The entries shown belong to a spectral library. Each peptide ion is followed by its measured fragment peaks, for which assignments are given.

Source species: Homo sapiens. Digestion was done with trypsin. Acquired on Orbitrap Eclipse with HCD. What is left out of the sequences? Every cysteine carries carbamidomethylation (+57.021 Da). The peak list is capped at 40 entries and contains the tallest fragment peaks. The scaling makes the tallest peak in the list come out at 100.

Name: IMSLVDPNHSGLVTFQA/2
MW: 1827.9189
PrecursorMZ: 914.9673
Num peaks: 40
110.0711 50 imm H
120.0807 60 imm F
129.1020 23
130.0865 12
136.0755 32
138.0545 23
147.1127 14
169.1332 34
173.1282 20
181.5783 51
181.5985 100
200.1031 34 y2-H2O
201.0866 27 y2-NH3
201.1242 17
207.1128 12
217.1372 31 a2
218.1132 17 y2
221.1291 22
225.0975 14
245.1323 17 b2
284.1246 21
314.1533 23 b3-H2O
332.1659 15 b3
365.1833 18 y3
377.1863 15 int. TFQ
466.2332 19 y4
677.9996 14
750.1273 13
793.4141 16
820.4058 16
834.2939 13
870.4459 23 b8
870.9488 36
903.4388 14
906.4226 19
911.8596 15
1170.6064 17 y11
1264.6387 24 b12
1363.7180 38 b13
1464.7744 13 b14
P(correct): 99%

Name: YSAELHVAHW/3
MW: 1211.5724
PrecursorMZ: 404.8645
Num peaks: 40
86.0961 12 imm L/I
91.0538 7
102.0545 4 imm E
110.0709 34 imm H
119.0488 10
120.0803 18
129.1018 6
131.0810 12 int. SA-CO
136.0753 100 imm Y
147.0436 4
147.1126 5
157.1333 5
159.0760 7 int. SA
159.0913 13 imm W
175.1184 8
181.5866 9
187.1434 5
188.0701 17
205.0964 6 y1
209.1031 7 int. AH
215.1382 4
223.1073 10 a2
231.1123 9
251.1030 5 b2
251.1494 6 int. LH
288.1183 5 int. SAE
320.1827 4
342.1568 6 y2
376.7245 10
381.7041 5 y6++
413.1929 5 y3
433.2628 5
468.7858 7
481.7462 20 y8++
512.2695 5 y4
525.2625 38 y9++
538.2632 4
649.3245 5 y5
657.3123 6
657.6465 11
P(correct): 99%

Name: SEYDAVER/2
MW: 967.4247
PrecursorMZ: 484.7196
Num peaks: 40
84.0438 17 imm E-H2O
84.0801 30
86.0958 25
101.0703 7
102.0543 9 imm E
110.0706 19
120.0801 13
126.0542 22
127.0861 9
129.1015 21
130.0856 8
136.0749 69 imm Y
147.1121 14
154.0493 13
155.0809 8
158.0914 7 y1-NH3
159.0759 7
171.0755 21
173.1276 27
175.1181 42 y1
181.5886 19
189.0861 64 a2
201.1228 13
209.1025 7
217.0809 68 b2
226.1180 7
279.0960 14 int. YD
287.1354 9 y2-NH3
304.1612 10 y2
350.1345 10 int. YDA
380.1459 7 b3
403.2299 12 y3
474.2666 44 y4
475.7154 7 precursor-H2O++
476.2231 8
589.2939 49 y5
591.7592 7
627.2795 19
671.3815 7
752.3576 100 y6
P(correct): 99%